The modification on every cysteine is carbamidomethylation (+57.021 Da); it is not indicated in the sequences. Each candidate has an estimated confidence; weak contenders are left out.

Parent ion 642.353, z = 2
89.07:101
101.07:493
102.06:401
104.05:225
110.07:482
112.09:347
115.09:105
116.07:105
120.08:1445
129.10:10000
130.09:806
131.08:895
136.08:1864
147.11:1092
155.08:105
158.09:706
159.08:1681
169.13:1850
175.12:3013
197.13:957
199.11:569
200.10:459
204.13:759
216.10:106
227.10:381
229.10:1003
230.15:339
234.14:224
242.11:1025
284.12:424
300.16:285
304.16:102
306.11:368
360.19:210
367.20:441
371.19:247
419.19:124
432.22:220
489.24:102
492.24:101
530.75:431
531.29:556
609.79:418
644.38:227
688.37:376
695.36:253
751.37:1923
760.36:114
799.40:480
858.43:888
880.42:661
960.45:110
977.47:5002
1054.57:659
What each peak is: 147.11 y(1); 204.13 y(2); 367.20 y(3); 858.43 y(7); 230.15 b(2); 129.10 y(1)-H2O; 130.09 y(1)-NH3; 136.08 Y immonium
First choice: TKPVYTNLYGK
Confidence: very strong
Close rivals: nothing close
Modified residues: none
Molecular formula: C60H94N14O17
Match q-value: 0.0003
Measured neutral mass: 1282.691 Da
Order taken from the database: T1-K2, P3-V4, Y5-L8
Likely interfering peptide: SAM(ox)PEGYVQER, 2+, precursor 641.79. Ions: 159.08 b(2); 175.12 y(1); 306.11 b(3); 432.22 y(3); 531.29 y(4); 751.37 y(6); 880.42 y(7); 977.47 y(8)

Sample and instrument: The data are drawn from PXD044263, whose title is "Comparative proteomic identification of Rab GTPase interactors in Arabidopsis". Species: Arabidopsis thaliana. Recorded for this sample: strain: Col-0; material: roots; treatment: naphthyl acetic acid; dose: 5 µM; time: 3 days after treatment (17 days growth); medium: 0.3x Murashige and Skoog, 1% sucrose, liquid; extract: anti-GFP co-immunoprecipitation of crosslinked microsomes. Cleavage enzyme: trypsin. The spectra were recorded on Q Exactive.